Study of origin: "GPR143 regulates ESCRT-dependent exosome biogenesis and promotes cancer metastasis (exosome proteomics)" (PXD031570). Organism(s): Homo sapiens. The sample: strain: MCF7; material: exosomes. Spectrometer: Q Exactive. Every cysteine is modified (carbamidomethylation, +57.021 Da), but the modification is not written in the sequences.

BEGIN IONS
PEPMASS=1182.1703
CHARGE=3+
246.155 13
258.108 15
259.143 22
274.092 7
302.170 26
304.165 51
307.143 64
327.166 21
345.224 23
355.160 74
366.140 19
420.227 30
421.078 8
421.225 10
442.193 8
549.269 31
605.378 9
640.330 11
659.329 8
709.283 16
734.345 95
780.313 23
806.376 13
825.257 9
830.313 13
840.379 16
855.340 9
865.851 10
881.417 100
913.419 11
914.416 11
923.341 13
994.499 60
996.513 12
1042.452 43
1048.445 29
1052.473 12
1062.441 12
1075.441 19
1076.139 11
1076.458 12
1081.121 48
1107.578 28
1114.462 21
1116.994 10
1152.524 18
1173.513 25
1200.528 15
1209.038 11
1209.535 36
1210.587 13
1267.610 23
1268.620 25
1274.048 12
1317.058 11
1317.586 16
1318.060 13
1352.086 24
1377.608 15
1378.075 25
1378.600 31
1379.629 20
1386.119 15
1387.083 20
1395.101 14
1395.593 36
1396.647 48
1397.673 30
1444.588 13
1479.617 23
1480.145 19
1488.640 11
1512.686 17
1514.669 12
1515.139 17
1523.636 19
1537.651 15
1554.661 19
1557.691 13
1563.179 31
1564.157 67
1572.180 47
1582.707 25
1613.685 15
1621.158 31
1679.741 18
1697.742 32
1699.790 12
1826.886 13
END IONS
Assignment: GFVPAGES[Phospho]SSEAGGENYKDADECLLFGQEICK
Posterior probability: 45%
Other possibilities: GFVPAGESS[Phospho]SEAGGENYKDADECLLFGQEICK (40%); GFVPAGESSS[Phospho]EAGGENYKDADECLLFGQEICK (10%)
Localization is not certain.
Protein: Latent-transforming growth factor beta-binding protein 1 (LTBP1, Q14766); Location: 1406-1437; Protein's organism: Homo sapiens; Precursor neutral mass: 3543.489 Da
Peak annotations, taking the likeliest candidate: 307.143: y2 | 420.227: y3 | 549.269: y4 | 734.345: y6 | 881.417: y7 | 994.499: y8 | 1107.578: y9 | 1267.610: y10 | 1396.647: y11 | 1582.707: y13 | 1697.742: y14 | 913.419: y15 2+ | 1173.513: y20 2+ | 1209.038: y21 2+ | 1317.058: y23 2+ | 1621.158: y29 2+ | 1081.121: y29 3+ | 304.165: b3 | 1379.629: y11-NH3 | 1679.741: y14-H2O | 840.379: y14-H2O 2+ | 1200.528: y21-NH3 2+ | 1352.086: y24-NH3 2+ | 1395.101: y25-H3PO4 2+ | 1523.636: y28-H3PO4 2+ | 1572.180: y29-H3PO4 2+ | 258.108: internal QE | 355.160: internal PAGE | 421.225: y3 iso1 | 1268.620: y10 iso1 | 1395.593: y25-H3PO4 2+ iso1